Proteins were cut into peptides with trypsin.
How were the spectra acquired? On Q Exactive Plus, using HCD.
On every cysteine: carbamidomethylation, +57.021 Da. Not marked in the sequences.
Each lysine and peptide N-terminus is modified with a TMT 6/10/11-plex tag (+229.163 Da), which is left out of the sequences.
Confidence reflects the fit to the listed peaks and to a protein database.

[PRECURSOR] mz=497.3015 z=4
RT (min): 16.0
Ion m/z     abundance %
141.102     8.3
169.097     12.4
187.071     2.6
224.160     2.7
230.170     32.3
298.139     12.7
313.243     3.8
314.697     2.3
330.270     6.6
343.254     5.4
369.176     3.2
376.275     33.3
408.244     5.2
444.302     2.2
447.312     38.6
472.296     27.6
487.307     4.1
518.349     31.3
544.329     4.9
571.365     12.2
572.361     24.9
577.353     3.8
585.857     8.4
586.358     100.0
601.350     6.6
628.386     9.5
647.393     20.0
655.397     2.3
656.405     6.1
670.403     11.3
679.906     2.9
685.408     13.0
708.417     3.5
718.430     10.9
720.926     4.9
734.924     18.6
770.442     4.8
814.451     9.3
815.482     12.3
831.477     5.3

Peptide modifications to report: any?
No modifications to list.

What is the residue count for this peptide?
Peptide length = 13 residues.

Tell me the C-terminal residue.
K, that is, lysine.

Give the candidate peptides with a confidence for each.
LEVGGEKPAEAAK (prob. 0.99)

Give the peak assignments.
ion	m/z
b7^2+	586.36
y2	447.31
y1	376.28
tag ion	230.17
y3	518.35
b2	472.30
y4	647.39
b10^2+	734.92
b5	685.41
internal-PAE	298.14
internal-PA	169.10
y6	815.48
b3	571.37
b9^2+	670.40
y5	718.43
b4	628.39
b6	814.45
internal-PA-28	141.10
internal-GGEK	601.35
b1	343.25
y6^2+	408.24
internal-GEK	544.33
b11^2+	770.44
internal-EK	487.31
b7-18^2+	577.35
y10^2+	708.42
internal-PAEA	369.18
y9^2+	679.91
y2^2+	224.16
internal-GE	187.07
internal-EKPA	655.40
a2	444.30

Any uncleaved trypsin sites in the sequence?
No missed sites.